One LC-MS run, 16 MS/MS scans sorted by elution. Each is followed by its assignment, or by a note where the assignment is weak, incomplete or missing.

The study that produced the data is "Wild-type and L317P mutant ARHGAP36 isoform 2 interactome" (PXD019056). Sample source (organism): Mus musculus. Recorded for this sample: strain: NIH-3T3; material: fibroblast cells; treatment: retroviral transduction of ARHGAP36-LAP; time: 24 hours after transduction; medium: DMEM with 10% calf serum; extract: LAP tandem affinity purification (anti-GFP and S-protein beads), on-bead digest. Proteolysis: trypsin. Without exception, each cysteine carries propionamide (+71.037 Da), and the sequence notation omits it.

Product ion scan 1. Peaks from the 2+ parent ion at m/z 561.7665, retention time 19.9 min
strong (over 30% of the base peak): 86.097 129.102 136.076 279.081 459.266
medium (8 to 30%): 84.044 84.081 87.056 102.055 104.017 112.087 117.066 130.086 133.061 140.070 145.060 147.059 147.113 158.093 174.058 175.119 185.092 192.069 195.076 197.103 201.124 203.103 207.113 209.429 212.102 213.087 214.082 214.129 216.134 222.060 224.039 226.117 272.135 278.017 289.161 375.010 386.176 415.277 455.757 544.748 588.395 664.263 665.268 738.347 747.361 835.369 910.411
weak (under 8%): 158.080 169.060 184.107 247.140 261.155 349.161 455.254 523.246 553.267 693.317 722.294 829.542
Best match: GRGDYDGIGGR (0.99)
Intensity explained: 26%
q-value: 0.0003
Source protein: ATP-dependent RNA helicase DDX3X (Ddx3x, Q62167)
Order taken from the database: G1-R2, G3-D4, Y5-D6, G7-I8
Peak labels: 175.119 -> y1 | 289.161 -> y3 | 459.266 -> y5 | 214.129 -> b2 | 386.176 -> b4 | 664.263 -> b6 | 158.093 -> y1-17 | 272.135 -> y3-17 | 197.103 -> b2-17 | 86.097 -> immonium L/I | 112.087 -> immonium R-17 | 136.076 -> immonium Y

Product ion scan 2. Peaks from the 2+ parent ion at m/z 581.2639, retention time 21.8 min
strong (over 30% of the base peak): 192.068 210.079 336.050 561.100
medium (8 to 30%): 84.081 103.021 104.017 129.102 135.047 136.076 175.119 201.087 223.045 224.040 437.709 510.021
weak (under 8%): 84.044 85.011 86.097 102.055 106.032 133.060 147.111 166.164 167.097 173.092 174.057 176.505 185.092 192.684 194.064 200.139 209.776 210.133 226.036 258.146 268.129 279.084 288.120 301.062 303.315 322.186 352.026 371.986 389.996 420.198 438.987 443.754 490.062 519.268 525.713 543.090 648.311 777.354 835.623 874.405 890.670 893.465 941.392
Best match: AESPEEVACR (0.90)
Intensity explained: 15%
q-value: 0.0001
Source protein: E3 ubiquitin-protein ligase HUWE1 (Huwe1, Q7TMY8)
Order taken from the database: A1-E2, A8-C9
Peak labels: 175.119 -> y1 | 420.198 -> y3 | 519.268 -> y4 | 648.311 -> y5 | 777.354 -> y6 | 874.405 -> y7 | 437.709 -> y7^2 | 201.087 -> b2 | 288.120 -> b3 | 173.092 -> a2 | 84.044 -> immonium E-18 | 102.055 -> immonium E

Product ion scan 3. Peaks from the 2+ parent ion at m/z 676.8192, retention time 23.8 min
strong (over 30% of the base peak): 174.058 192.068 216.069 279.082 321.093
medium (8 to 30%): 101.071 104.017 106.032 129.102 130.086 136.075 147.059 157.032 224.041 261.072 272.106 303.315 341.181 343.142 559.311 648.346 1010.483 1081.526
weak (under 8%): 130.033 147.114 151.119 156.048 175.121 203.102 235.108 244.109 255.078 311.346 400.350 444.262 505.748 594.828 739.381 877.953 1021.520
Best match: CPAPCQTTYVK (0.90)
Intensity explained: 26%
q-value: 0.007
Source protein: KPRP N-terminal and LCE C-terminal like protein (Kplce, G5E8Z3)
Order taken from the database: C1-P2, P4-C5, Q6-V10
Peak labels: 147.114 -> y1 | 739.381 -> y6 | 1010.483 -> y8 | 505.748 -> y8^2 | 1081.526 -> y9 | 272.106 -> b2 | 343.142 -> b3 | 129.102 -> y1-18 | 130.086 -> y1-17 | 147.059 -> a1 | 244.109 -> a2 | 101.071 -> immonium Q | 136.075 -> immonium Y

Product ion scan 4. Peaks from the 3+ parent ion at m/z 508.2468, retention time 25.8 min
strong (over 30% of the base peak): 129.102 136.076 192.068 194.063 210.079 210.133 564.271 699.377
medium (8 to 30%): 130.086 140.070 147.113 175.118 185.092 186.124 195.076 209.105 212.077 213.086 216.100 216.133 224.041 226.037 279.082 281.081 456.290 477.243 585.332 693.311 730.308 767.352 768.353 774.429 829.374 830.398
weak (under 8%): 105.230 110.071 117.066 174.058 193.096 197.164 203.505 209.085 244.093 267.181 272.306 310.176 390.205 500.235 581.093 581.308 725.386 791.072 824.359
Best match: RLSVENMESSSQR (0.99)
Intensity explained: 22%
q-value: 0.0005
Source protein: E3 ubiquitin-protein ligase RLIM (Rlim, Q9WTV7)
Order taken from the database: R1-V4, S11-Q12
Peak labels: 175.118 -> y1 | 390.205 -> y3 | 477.243 -> y4 | 564.271 -> y5 | 693.311 -> y6 | 824.359 -> y7 | 456.290 -> b4 | 585.332 -> b5 | 699.377 -> b6

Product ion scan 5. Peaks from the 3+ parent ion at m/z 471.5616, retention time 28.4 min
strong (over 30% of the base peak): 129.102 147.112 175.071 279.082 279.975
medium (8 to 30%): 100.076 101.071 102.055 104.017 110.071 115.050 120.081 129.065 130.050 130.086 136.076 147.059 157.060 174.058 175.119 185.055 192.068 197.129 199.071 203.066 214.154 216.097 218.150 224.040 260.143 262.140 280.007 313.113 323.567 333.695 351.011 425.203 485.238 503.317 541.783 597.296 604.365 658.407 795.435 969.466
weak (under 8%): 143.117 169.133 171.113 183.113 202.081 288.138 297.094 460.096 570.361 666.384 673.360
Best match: DSQICELKYDK (0.99)
Intensity explained: 47%
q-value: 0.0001
Source protein: Mesencephalic astrocyte-derived neurotrophic factor (Manf, Q9CXI5)
Order taken from the database: D1-S2, C5-E6, L7-K8
Peak labels: 147.112 -> y1 | 262.140 -> y2 | 425.203 -> y3 | 666.384 -> y5 | 333.695 -> y5^2 | 969.466 -> y7 | 485.238 -> y7^2 | 541.783 -> y8^2 | 203.066 -> b2 | 129.102 -> y1-18 | 130.086 -> y1-17 | 597.296 -> y9-17^2 | 185.055 -> b2-18 | 313.113 -> b3-18 | 175.071 -> a2 | 101.071 -> immonium Q | 102.055 -> immonium E | 136.076 -> immonium Y

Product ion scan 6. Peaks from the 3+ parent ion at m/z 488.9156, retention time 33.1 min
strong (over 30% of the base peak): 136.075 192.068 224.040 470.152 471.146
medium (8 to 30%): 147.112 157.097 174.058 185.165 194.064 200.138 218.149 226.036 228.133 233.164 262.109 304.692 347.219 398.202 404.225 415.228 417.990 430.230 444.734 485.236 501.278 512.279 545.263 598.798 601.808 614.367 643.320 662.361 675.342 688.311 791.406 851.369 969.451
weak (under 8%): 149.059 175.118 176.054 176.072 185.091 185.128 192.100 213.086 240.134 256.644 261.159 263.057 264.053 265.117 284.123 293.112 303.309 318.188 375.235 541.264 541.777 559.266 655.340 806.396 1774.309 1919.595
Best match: KQFPLYEEPDAK (0.99)
Intensity explained: 24%
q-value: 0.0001
Source protein: A-kinase anchor protein 8 (Akap8, Q9DBR0)
Order taken from the database: K1-F3, P9-D10
Peak labels: 147.112 -> y1 | 218.149 -> y2 | 430.230 -> y4 | 559.266 -> y5 | 688.311 -> y6 | 851.369 -> y7 | 404.225 -> b3 | 501.278 -> b4 | 614.367 -> b5 | 200.138 -> y2-18 | 541.264 -> y5-18 | 240.134 -> b2-17 | 444.734 -> b7-18^2 | 284.123 -> internal PDA | 136.075 -> immonium Y
Another precursor seems to contribute: KTGQPMINLYTDRETGK (4+, m/z 488.75): 415.228 -> b4 | 512.279 -> b5 | 643.320 -> b6 | 806.396 -> y7

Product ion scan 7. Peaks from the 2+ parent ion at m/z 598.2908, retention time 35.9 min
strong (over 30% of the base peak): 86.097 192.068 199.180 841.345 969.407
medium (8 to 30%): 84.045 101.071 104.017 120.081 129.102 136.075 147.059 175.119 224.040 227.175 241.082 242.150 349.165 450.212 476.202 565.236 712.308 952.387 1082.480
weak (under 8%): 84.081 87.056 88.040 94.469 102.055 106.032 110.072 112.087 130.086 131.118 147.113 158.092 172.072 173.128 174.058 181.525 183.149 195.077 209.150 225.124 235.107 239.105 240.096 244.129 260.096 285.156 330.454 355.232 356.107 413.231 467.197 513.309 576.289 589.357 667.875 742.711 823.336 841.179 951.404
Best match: ILQEDFTCR (0.98)
Intensity explained: 66%
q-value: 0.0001
Source protein: Prolow-density lipoprotein receptor-related protein 1 (Lrp1, Q91ZX7)
Order taken from the database: D5-F6
Peak labels: 175.119 -> y1 | 349.165 -> y2 | 450.212 -> y3 | 712.308 -> y5 | 841.345 -> y6 | 969.407 -> y7 | 1082.480 -> y8 | 227.175 -> b2 | 355.232 -> b3 | 158.092 -> y1-17 | 823.336 -> y6-18 | 951.404 -> y7-18 | 952.387 -> y7-17 | 476.202 -> y7-18^2 | 199.180 -> a2 | 242.150 -> internal LQ | 84.045 -> immonium E-18 | 86.097 -> immonium L/I | 88.040 -> immonium D | 101.071 -> immonium Q | 102.055 -> immonium E | 112.087 -> immonium R-17 | 120.081 -> immonium F

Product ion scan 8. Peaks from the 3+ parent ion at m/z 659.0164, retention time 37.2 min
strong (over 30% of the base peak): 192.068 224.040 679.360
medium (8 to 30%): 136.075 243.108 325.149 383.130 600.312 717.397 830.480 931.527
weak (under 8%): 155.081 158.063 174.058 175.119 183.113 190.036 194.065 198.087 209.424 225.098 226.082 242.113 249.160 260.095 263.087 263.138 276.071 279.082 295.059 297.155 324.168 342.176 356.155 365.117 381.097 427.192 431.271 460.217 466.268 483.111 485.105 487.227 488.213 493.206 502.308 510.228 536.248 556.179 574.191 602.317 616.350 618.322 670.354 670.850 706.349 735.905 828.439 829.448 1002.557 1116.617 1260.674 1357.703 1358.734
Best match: QNVYIPGSNATLTNAAGKR (0.99)
Intensity explained: 45%
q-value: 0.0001
Order taken from the database: Q1-N2, P6-S8, A16-K18
Peak labels: 175.119 -> y1 | 431.271 -> y4 | 502.308 -> y5 | 616.350 -> y6 | 717.397 -> y7 | 830.480 -> y8 | 931.527 -> y9 | 466.268 -> y9^2 | 1002.557 -> y10 | 1116.617 -> y11 | 1357.703 -> y14 | 679.360 -> y14^2 | 735.905 -> y15^2 | 243.108 -> b2 | 342.176 -> b3 | 618.322 -> b5 | 670.354 -> y14-18^2 | 670.850 -> y14-17^2 | 225.098 -> b2-18 | 226.082 -> b2-17 | 324.168 -> b3-18 | 325.149 -> b3-17 | 487.227 -> b4-18 | 488.213 -> b4-17 | 600.312 -> b5-18 | 155.081 -> internal PG | 242.113 -> internal PGS | 263.138 -> internal VY | 356.155 -> internal PGSN | 427.192 -> internal PGSNA | 136.075 -> immonium Y

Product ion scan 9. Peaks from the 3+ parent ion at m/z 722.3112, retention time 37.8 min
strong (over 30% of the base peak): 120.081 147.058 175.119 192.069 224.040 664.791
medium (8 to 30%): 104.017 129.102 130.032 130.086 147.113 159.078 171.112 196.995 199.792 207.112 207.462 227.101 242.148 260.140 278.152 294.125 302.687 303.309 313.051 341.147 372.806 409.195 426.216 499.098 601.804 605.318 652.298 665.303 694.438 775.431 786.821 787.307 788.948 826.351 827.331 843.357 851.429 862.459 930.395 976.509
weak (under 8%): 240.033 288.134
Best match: ASFCLEDTSCDYGYHRR (0.90)
Intensity explained: 36%
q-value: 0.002
Source protein: Protein-lysine 6-oxidase (Lox, P28301)
Order taken from the database: A1-S2, E6-D7, T8-D11, Y12-R16
Peak labels: 175.119 -> y1 | 851.429 -> y6 | 426.216 -> y6^2 | 664.791 -> y10^2 | 786.821 -> y12^2 | 843.357 -> y13^2 | 930.395 -> y14^2 | 159.078 -> b2 | 288.134 -> b3-18 | 278.152 -> a3 | 120.081 -> immonium F
Another precursor seems to contribute: LGAPENSGISTLER (2+, m/z 722.38): 171.112 -> b2 | 242.148 -> b3 | 775.431 -> y7 | 862.459 -> y8 | 976.509 -> y9

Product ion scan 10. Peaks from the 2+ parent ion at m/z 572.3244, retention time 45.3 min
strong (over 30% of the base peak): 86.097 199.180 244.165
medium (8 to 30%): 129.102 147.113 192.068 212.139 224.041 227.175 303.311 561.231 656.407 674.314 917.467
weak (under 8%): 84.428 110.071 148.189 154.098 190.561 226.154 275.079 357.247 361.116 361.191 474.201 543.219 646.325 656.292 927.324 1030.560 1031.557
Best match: ILSCGELIPK (0.99)
Intensity explained: 75%
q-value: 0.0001
Source protein: Peptidyl-prolyl cis-trans isomerase G (Ppig, A2AR02)
Order taken from the database: S3-C4, G5-E6
Peak labels: 147.113 -> y1 | 244.165 -> y2 | 357.247 -> y3 | 656.407 -> y6 | 917.467 -> y8 | 1030.560 -> y9 | 227.175 -> b2 | 674.314 -> b6 | 129.102 -> y1-18 | 226.154 -> y2-18 | 199.180 -> a2 | 646.325 -> a6 | 361.116 -> internal CGE | 474.201 -> internal CGEL | 86.097 -> immonium L/I | 1031.557 -> y9 iso1

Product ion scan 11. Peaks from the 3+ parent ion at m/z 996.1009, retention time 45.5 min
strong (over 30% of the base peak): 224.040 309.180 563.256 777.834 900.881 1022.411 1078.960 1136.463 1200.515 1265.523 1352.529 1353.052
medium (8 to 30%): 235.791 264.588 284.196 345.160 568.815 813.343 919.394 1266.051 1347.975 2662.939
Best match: GLLCEENIDECAGGPHCLNGGQCVDR (0.90)
Intensity explained: 34%
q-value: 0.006
Source protein: Neurogenic locus notch homolog protein 2 (Notch2, O35516)
Order taken from the database: G1-L3, C4-E5, E6-N7, D9-A12, G13-L18, N19-Q22, C23-R26
Peak labels: 563.256 -> y4 | 919.394 -> y8 | 777.834 -> y14^2 | 1022.411 -> y18^2 | 1078.960 -> y19^2 | 1200.515 -> y21^2 | 284.196 -> b3 | 813.343 -> b7-17

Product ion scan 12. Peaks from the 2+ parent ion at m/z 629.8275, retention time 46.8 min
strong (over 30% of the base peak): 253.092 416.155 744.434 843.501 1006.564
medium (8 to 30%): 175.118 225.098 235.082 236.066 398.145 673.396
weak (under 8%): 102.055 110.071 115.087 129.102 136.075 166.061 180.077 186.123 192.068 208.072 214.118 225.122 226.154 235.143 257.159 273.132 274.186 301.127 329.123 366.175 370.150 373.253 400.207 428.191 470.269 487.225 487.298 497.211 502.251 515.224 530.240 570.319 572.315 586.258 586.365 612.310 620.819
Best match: NWDVDDLLLR (0.70)
Peak labels: 175.118 -> y1 | 744.434 -> y6 | 843.501 -> y7 | 301.127 -> b2 | 416.155 -> b3 | 515.224 -> b4 | 398.145 -> b3-18 | 497.211 -> b4-18 | 273.132 -> a2 | 620.819 -> p-18^2

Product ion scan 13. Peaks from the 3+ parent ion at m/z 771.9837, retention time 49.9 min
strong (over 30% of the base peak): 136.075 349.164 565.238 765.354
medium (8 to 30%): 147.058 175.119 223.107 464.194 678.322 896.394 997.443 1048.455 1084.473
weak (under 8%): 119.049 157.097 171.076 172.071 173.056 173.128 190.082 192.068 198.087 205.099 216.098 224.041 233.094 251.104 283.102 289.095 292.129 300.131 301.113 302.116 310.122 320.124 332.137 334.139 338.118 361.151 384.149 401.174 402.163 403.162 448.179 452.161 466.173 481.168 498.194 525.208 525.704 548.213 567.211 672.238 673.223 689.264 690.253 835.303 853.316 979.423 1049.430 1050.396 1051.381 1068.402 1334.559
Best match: NGQTNCYQSYSTMSITDCR (0.90)
Intensity explained: 82%
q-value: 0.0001
Source protein: Ribonuclease pancreatic (RNASE1, P61823)
Order taken from the database: N1-G2, N5-C6, Y7-Q8, S9-Y10
Peak labels: 175.119 -> y1 | 349.164 -> y2 | 464.194 -> y3 | 565.238 -> y4 | 678.322 -> y5 | 765.354 -> y6 | 896.394 -> y7 | 997.443 -> y8 | 1084.473 -> y9 | 1334.559 -> y11 | 172.071 -> b2 | 300.131 -> b3 | 401.174 -> b4 | 689.264 -> b6 | 332.137 -> y2-17 | 548.213 -> y4-17 | 979.423 -> y8-18 | 283.102 -> b3-17 | 384.149 -> b4-17 | 498.194 -> b5-17 | 672.238 -> b6-17 | 835.303 -> b7-17 | 1050.396 -> b9-17 | 198.087 -> internal TN-18 | 205.099 -> internal TM-28 | 216.098 -> internal TN | 223.107 -> internal SY-28 | 233.094 -> internal TM | 251.104 -> internal SY | 289.095 -> internal NC | 292.129 -> internal YQ | 302.116 -> internal STM-18 | 310.122 -> internal CY-28 | 320.124 -> internal STM | 338.118 -> internal CY | 452.161 -> internal NCY | 466.173 -> internal CYQ | 136.075 -> immonium Y

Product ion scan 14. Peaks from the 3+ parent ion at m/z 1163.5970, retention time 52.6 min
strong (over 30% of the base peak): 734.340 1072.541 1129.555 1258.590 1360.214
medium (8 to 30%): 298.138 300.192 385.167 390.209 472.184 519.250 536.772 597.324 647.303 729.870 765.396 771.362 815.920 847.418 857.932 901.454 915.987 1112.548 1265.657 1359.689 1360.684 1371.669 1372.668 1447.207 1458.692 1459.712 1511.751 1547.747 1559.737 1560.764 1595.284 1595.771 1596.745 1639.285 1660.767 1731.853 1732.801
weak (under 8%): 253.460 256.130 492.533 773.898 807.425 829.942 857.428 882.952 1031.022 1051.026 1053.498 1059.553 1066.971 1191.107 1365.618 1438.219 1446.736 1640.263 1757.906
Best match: VLSPAECPQLRPPGAAVATTSLEGPQLSQESQR (0.99)
Intensity explained: 66%
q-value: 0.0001
Source protein: KN motif and ankyrin repeat domain-containing protein 2 (Kank2, Q8BX02)
Order taken from the database: V1-S3, P4-E6, P8-R11, P12-A16, A18-T19, P25-Q26, S31-R33
Peak labels: 390.209 -> y3 | 519.250 -> y4 | 647.303 -> y5 | 734.340 -> y6 | 847.418 -> y7 | 1072.541 -> y9 | 536.772 -> y9^2 | 1129.555 -> y10 | 1258.590 -> y11 | 1371.669 -> y12 | 1458.692 -> y13 | 729.870 -> y13^2 | 1559.737 -> y14 | 1731.853 -> y16 | 1112.548 -> y22^2 | 1359.689 -> y26^2 | 1446.736 -> y27^2 | 1595.284 -> y30^2 | 300.192 -> b3 | 597.324 -> b6 | 771.362 -> b7 | 1265.657 -> b11 | 829.942 -> b16^2 | 1757.906 -> b17 | 1059.553 -> b21^2 | 857.428 -> y16-18^2 | 857.932 -> y16-17^2 | 1438.219 -> y27-17^2 | 1051.026 -> b21-17^2 | 256.130 -> internal SPA | 298.138 -> internal PAE | 385.167 -> internal SPAE | 472.184 -> internal PAEC | 1372.668 -> y12 iso1

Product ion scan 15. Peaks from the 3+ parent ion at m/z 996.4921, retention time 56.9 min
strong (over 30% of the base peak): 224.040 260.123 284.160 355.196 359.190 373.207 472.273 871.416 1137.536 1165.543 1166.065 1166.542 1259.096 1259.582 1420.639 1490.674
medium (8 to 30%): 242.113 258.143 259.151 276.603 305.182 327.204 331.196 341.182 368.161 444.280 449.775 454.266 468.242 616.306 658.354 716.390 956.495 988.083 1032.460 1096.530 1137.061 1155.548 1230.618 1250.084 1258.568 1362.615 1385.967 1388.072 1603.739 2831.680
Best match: ITSAVWGPLGECVIAGHESGELNQYSAK (0.90)
Intensity explained: 46%
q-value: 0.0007
Source protein: Eukaryotic translation initiation factor 3 subunit I (Eif3i, Q9QZD9)
Order taken from the database: I1-A4, P8-V13, A15-G16, H17-E18, S19-Q24, S26-K28
Peak labels: 305.182 -> y3 | 468.242 -> y4 | 1096.530 -> y10 | 1362.615 -> y12 | 1490.674 -> y14 | 1603.739 -> y15 | 1137.061 -> y21^2 | 1165.543 -> y22^2 | 1258.568 -> y23^2 | 373.207 -> b4 | 472.273 -> b5 | 658.354 -> b6 | 1250.084 -> y23-17^2 | 284.160 -> b3-18 | 355.196 -> b4-18 | 454.266 -> b5-18 | 444.280 -> a5 | 242.113 -> internal TSA-18 | 258.143 -> internal SAV | 260.123 -> internal TSA | 359.190 -> internal TSAV

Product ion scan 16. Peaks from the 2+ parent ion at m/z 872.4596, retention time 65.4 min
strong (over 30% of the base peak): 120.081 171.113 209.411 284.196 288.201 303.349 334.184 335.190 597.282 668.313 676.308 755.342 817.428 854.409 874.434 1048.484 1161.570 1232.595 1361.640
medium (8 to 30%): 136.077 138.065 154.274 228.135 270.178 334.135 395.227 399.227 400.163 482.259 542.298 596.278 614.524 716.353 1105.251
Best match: IGLVEALCGFQFTFK (0.99)
Intensity explained: 44%
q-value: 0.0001
Source protein: DnaJ homolog subfamily A member 2 (Dnaja2, Q9QYJ0)
Order taken from the database: I1-G2, F10-Q11, T13-K15
Peak labels: 395.227 -> y3 | 542.298 -> y4 | 817.428 -> y6 | 874.434 -> y7 | 1048.484 -> y8 | 1161.570 -> y9 | 1232.595 -> y10 | 1361.640 -> y11 | 171.113 -> b2 | 284.196 -> b3 | 270.178 -> internal GLV | 120.081 -> immonium F